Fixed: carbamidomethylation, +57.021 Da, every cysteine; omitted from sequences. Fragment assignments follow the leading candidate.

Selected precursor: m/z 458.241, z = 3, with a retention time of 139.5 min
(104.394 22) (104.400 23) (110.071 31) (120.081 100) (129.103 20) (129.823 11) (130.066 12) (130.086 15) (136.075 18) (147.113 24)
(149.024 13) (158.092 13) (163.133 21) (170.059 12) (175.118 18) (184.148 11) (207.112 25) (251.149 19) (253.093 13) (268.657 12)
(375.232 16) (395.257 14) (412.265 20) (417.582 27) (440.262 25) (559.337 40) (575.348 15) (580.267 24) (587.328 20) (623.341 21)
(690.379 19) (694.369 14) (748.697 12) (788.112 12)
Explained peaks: y1 +K = 147.113; y4^2 +FEL = 268.657; y5 +S = 623.341; y6 +A = 694.369; b2 +IH = 251.149; b5 +DVD = 580.267; y1-H2O = 129.103; y1-NH3 = 130.086; Imm-H = 110.071; Imm-F = 120.081
Top hit: IHDVDVASFELK
Conf.: 0.99
Mods: none; Molecular formula: C62H97N15O20; Theoretical neutral mass: 1371.7034 Da; Intensity explained: 39%; Bond coverage: 6 of 11; Source protein: PF12447 family protein (L490_4310, A0ABR4RJ94); Measured neutral mass: 1371.701 Da

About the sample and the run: Sampled organism(s): Bordetella bronchiseptica. Sample details: material: cells; medium: Stainer-Scholte medium. enzyme=trypsin. Instrument = Q Exactive.